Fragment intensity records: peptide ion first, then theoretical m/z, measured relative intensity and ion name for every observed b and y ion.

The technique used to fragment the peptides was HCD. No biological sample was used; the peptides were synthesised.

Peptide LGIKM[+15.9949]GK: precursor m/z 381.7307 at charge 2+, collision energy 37
147.113 68 y(1)
171.113 35 b(2)
204.134 39 y(2)
240.136 11 y(4)²⁺
296.678 6 y(5)²⁺
325.189 30 y(6)²⁺
351.170 100 y(3)
479.265 74 y(4)
592.349 6 y(5)
649.370 35 y(6)

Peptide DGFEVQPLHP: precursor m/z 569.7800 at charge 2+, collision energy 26
116.071 10 y(1)
173.056 5 b(2)
253.130 19 y(2)
320.124 44 b(3)
366.214 3 y(3)
410.222 3 y(7)²⁺
449.167 46 b(4)
463.266 100 y(4)
483.756 11 y(8)²⁺
548.235 20 b(5)
591.325 30 y(5)
690.393 70 y(6)
819.436 62 y(7)
966.504 3 y(8)
1023.489 3 b(9)

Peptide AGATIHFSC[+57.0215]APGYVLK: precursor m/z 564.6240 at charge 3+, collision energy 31
129.066 32 b(2)
147.113 29 y(1)
200.103 11 b(3)
260.197 19 y(2)
301.151 7 b(4)
338.705 55 y(6)²⁺
359.265 10 y(3)
414.235 3 b(5)
473.216 6 b(9)²⁺
522.329 4 y(4)
551.294 5 b(6)
579.350 11 y(5)
639.819 31 y(11)²⁺
676.403 100 y(6)
696.361 14 y(12)²⁺
698.362 6 b(7)
746.884 19 y(13)²⁺
782.403 29 y(14)²⁺
785.394 5 b(8)
810.914 48 y(15)²⁺
907.471 7 y(8)
945.425 12 b(9)
994.503 17 y(9)
1016.462 10 b(10)
1141.571 17 y(10)
1278.630 7 y(11)

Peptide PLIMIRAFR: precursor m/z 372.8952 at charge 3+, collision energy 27
175.119 5 y(1)
211.144 6 b(2)
275.166 1 y(4)²⁺
322.187 1 y(2)
324.228 1 b(3)
331.708 2 y(5)²⁺
362.731 1 b(6)²⁺
393.224 2 y(3)
397.229 12 y(6)²⁺
453.771 81 y(7)²⁺
455.269 1 b(4)
510.313 100 y(8)²⁺
549.326 1 y(4)
662.410 1 y(5)
793.450 1 y(6)
906.534 1 y(7)

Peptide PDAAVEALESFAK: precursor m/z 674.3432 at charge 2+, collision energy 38
147.113 13 y(1)
213.087 90 b(2)
218.150 19 y(2)
284.124 100 b(3)
355.161 54 b(4)
365.218 16 y(3)
452.250 33 y(4)
454.230 7 b(5)
497.266 1 y(9)²⁺
568.303 1 y(11)²⁺
581.293 15 y(5)
583.272 4 b(6)
654.309 5 b(7)
694.377 9 y(6)
765.414 13 y(7)
767.393 1 b(8)
894.457 18 y(8)
896.436 1 b(9)
983.468 1 b(10)
993.525 11 y(9)
1064.562 6 y(10)
1135.599 6 y(11)
1250.626 6 y(12)

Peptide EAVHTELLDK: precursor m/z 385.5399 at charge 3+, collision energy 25
147.113 42 y(1)
188.116 9 y(3)²⁺
244.658 13 y(4)²⁺
262.140 61 y(2)
375.224 100 y(3)
428.232 52 y(7)²⁺
477.766 36 y(8)²⁺
488.308 42 y(4)
513.285 17 y(9)²⁺
718.398 16 y(6)

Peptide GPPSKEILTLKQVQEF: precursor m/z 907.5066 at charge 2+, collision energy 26
155.081 21 b(2)
166.086 11 y(1)
252.134 7 b(3)
295.129 4 y(2)
339.166 15 b(4)
423.187 24 y(3)
467.261 16 b(5)
522.256 6 y(4)
596.304 19 b(6)
646.882 10 b(12)²⁺
650.314 13 y(5)
696.417 21 b(13)²⁺
709.388 34 b(7)
738.427 4 y(12)²⁺
760.446 64 b(14)²⁺
778.409 30 y(6)
822.472 41 b(8)
824.967 100 b(15)²⁺
830.469 12 y(14)²⁺
878.996 13 y(15)²⁺
891.493 16 y(7)
923.520 22 b(9)
992.541 31 y(8)
1036.604 34 b(10)
1105.625 21 y(9)
1164.699 12 b(11)
1218.709 9 y(10)
1292.757 11 b(12)
1347.752 14 y(11)
1391.826 23 b(13)
1475.847 3 y(12)
1519.884 2 b(14)
1562.879 4 y(13)
1659.932 9 y(14)

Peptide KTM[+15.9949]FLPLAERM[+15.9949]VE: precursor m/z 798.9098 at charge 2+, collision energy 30
148.060 3 y(1)
230.150 7 b(2)
247.129 3 y(2)
377.185 5 b(3)
480.745 4 y(8)²⁺
524.254 7 b(4)
550.265 8 y(4)
602.331 5 b(10)²⁺
637.338 32 b(5)
675.849 5 b(11)²⁺
679.308 4 y(5)
725.383 8 b(12)²⁺
734.391 4 b(6)
750.345 8 y(6)
863.429 3 y(7)
918.512 4 b(8)
960.482 100 y(8)
1047.554 2 b(9)
1073.566 13 y(9)
1220.634 9 y(10)
1367.670 4 y(11)
1468.717 4 y(12)

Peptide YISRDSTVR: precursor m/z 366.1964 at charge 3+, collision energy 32
175.119 42 y(1)
274.187 7 y(2)
367.201 3 y(6)²⁺
375.235 6 y(3)
410.717 100 y(7)²⁺
462.267 15 y(4)
467.259 67 y(8)²⁺
577.294 17 y(5)

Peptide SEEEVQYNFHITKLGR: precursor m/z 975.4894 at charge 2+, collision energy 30
175.119 8 y(1)
217.082 36 b(2)
232.140 34 y(2)
345.224 21 y(3)
346.124 11 b(3)
473.319 25 y(4)
475.167 74 b(4)
574.235 34 b(5)
574.367 76 y(5)
624.846 11 y(10)²⁺
687.451 32 y(6)
688.875 43 y(11)²⁺
702.294 7 b(6)
738.410 56 y(12)²⁺
802.931 35 y(13)²⁺
824.510 63 y(7)
865.357 9 b(7)
867.452 51 y(14)²⁺
971.578 37 y(8)
1085.621 70 y(9)
1248.685 100 y(10)
1263.528 26 b(10)
1376.743 81 y(11)
1475.812 12 y(12)